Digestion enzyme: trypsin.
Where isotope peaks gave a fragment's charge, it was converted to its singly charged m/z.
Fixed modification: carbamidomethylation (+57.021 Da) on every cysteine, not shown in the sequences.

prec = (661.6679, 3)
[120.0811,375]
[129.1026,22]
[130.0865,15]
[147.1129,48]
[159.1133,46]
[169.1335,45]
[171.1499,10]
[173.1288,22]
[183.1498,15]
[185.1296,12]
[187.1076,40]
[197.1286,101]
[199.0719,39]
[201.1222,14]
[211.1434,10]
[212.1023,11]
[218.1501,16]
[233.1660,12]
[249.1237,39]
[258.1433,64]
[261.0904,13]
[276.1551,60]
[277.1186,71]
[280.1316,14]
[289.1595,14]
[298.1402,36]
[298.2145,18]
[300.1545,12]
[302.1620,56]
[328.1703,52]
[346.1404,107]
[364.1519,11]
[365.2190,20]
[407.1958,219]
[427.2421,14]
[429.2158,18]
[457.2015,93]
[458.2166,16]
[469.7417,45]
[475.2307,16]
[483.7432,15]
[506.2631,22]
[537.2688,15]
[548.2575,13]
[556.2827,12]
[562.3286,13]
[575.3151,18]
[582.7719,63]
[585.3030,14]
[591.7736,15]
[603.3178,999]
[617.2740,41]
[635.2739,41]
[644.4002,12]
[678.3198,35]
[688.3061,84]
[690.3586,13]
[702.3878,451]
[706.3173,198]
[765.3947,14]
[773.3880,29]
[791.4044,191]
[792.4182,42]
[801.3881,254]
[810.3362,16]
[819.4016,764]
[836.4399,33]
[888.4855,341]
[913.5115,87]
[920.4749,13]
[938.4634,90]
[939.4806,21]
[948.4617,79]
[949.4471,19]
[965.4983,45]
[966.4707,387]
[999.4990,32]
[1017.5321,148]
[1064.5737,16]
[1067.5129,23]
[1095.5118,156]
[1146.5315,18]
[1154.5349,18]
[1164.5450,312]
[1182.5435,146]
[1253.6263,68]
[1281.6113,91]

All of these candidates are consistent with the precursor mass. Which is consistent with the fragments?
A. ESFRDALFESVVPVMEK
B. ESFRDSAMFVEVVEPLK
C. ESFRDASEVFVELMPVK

A; ESFRDALFESVVPVMEK.

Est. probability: 0.99
Interpreted peaks:
147.1129,y1 +K
276.1551,y2 +E
407.1958,y3 +M
506.2631,y4 +V
603.3178,y5 +P
302.1620,y5^2+
702.3878,y6 +V
888.4855,y8 +SV
1017.5321,y9 +E
364.1519,b3 +ESF
635.2739,b5 +RD
706.3173,b6 +A
819.4016,b7 +L
966.4707,b8 +F
483.7432,b8^2+
1095.5118,b9 +E
548.2575,b9^2+
1182.5435,b10 +S
591.7736,b10^2+
1281.6113,b11 +V
129.1026,y1-H2O
130.0865,y1-NH3
258.1433,y2-H2O
585.3030,y5-H2O
199.0719,b2-H2O
346.1404,b3-H2O
617.2740,b5-H2O
688.3061,b6-H2O
801.3881,b7-H2O
948.4617,b8-H2O
949.4471,b8-NH3
475.2307,b8-NH3^2+
1164.5450,b10-H2O
582.7719,b10-H2O^2+
678.3198,a6
791.4044,a7
1067.5129,a9
159.1133,SV-CO internal
169.1335,VP-CO internal
185.1296,AL internal
187.1076,SV internal
197.1286,VP internal
249.1237,FE-CO internal
261.0904,ME internal
277.1186,FE internal
300.1545,DAL internal
328.1703,PVM internal
120.0811,imm. F